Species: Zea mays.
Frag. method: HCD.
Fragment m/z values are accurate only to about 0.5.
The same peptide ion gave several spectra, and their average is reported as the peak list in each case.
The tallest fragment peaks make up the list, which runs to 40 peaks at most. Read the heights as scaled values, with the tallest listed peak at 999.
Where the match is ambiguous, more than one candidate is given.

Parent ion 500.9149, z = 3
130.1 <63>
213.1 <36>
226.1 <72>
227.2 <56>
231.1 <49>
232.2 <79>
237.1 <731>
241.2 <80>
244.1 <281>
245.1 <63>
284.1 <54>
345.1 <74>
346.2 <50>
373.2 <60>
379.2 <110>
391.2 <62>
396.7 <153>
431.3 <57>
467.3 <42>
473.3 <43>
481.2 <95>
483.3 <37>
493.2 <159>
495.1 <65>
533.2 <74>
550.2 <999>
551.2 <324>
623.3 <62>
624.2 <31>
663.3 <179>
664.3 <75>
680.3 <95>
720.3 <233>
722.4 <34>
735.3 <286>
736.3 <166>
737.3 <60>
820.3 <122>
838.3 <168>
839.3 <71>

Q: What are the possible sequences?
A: HSQGVGGGTGIGNFGR 99%

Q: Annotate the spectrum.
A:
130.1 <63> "n/a"
213.1 <36> "n/a"
226.1 <72> "n/a"
227.2 <56> "n/a"
231.1 <49> "n/a"
232.2 <79> "y2"
237.1 <731> "n/a"
241.2 <80> "n/a"
244.1 <281> "n/a"
245.1 <63> "n/a"
284.1 <54> "n/a"
345.1 <74> "n/a"
346.2 <50> "n/a"
373.2 <60> "n/a"
379.2 <110> "y3"
391.2 <62> "b9++"
396.7 <153> "n/a"
431.3 <57> "n/a"
467.3 <42> "b11-H2O++"
473.3 <43> "n/a"
481.2 <95> "a5"
483.3 <37> "n/a"
493.2 <159> "y4"
495.1 <65> "n/a"
533.2 <74> "y5-NH3"
550.2 <999> "y5"
551.2 <324> "y5 M+1"
623.3 <62> "b7"
624.2 <31> "b7 M+1"
663.3 <179> "y6"
664.3 <75> "y6 M+1"
680.3 <95> "b8"
720.3 <233> "y7"
722.4 <34> "n/a"
735.3 <286> "n/a"
736.3 <166> "n/a"
737.3 <60> "n/a"
820.3 <122> "b10-H2O"
838.3 <168> "b10"
839.3 <71> "b10 M+1"

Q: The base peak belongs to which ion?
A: The ion y5 accounts for m/z 550.2: the last 5 residues (GNFGR), charge 1+.

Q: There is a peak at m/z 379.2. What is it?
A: Ion: y3. m/z: 379.2. Corresponds to the last 3 residues (FGR), charge 1+.

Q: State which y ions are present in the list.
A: y2, y3, y4, y5, y6 and y7.